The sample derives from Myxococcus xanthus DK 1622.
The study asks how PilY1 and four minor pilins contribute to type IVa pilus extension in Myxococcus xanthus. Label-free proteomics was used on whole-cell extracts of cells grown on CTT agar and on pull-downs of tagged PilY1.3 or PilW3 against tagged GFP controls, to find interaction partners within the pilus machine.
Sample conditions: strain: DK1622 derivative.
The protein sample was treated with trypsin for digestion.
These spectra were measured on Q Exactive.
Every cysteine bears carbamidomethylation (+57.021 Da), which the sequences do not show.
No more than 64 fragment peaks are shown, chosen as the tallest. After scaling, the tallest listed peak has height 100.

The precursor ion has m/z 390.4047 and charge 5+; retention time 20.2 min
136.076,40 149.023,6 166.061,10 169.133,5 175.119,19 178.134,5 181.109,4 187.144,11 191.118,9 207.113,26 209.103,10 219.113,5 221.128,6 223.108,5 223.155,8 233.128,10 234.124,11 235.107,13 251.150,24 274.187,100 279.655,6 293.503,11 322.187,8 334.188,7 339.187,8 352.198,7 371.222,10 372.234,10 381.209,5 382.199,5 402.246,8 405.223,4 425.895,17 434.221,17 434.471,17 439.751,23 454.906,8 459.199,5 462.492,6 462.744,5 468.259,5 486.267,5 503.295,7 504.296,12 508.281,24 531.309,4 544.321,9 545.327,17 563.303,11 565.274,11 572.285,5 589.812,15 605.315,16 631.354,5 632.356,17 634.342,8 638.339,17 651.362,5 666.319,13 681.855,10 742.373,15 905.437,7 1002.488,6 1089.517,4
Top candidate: TLHAYSPYHHVRPDVR
Confidence: 99%
PTMs: none; Theoretical neutral mass: 1946.9864 Da; Mass error: +0.4 ppm; Explained intensity: 58%; Cleavages seen: 10 of 15; Source protein: prolyl oligopeptidase (pep, Q1DAS8); Protein's organism: Myxococcus xanthus; Stretches of unproven order: T1-H3, A4-Y5, V11-R12, P13-D14
Ion assignments:
mz,ion
136.076,imm Y
175.119,y(1)
181.109,int. HA-CO
187.144,a(2)
207.113,int. AY-CO
209.103,int. HA
223.155,int. LH-CO
235.107,int. AY
251.150,int. LH
274.187,y(2)
293.503,y(7)^3
322.187,int. LHA
334.188,b(3)-H2O
339.187,y(8)^3
352.198,b(3)
371.222,y(6)^2
405.223,b(4)-H2O
425.895,y(10)^3
439.751,y(7)^2
454.906,y(11)^3
459.199,int. HAYS
468.259,y(4)-H2O
486.267,y(4)
508.281,y(8)^2
589.812,y(9)^2
638.339,y(10)^2
681.855,y(11)^2